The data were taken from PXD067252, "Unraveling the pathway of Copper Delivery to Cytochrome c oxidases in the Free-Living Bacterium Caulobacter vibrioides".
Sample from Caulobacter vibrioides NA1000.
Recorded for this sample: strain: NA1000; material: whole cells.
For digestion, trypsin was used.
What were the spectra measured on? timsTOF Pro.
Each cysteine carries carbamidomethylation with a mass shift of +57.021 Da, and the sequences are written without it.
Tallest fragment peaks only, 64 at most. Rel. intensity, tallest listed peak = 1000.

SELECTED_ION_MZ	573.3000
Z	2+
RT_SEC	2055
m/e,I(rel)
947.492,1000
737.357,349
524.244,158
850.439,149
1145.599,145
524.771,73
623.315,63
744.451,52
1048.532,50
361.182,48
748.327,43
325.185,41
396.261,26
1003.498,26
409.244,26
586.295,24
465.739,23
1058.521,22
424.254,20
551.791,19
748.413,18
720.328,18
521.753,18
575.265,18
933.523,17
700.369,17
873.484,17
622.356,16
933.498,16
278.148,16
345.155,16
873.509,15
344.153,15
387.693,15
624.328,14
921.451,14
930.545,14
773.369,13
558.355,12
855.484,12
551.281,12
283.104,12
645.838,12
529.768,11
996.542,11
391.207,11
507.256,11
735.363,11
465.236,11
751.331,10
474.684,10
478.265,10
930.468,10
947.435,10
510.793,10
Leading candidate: PTPINVYGER
ID confidence: 99%
Elemental formula: C51H80N14O16
Monoisotopic mass: 1144.5877 Da
Precursor error: -1.9 ppm
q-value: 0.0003
Measured neutral mass: 1144.585 Da
Order not shown by the fragments: G8-R10
Ion assignments: 947.492 is y8+, 737.357 is y6+, 524.244 is y4+, 850.439 is y7+, 1145.599 is parent+, 524.771 is y9++, 623.315 is y5+, 1048.532 is y9+, 361.182 is y3+, 325.185 is int. PIN, 409.244 is b4+, 465.739 is y8-NH3++, 424.254 is int. PINV, 720.328 is y6-NH3+, 622.356 is b6+, 278.148 is b3-H2O+, 344.153 is y3-NH3+, 930.468 is y8-NH3+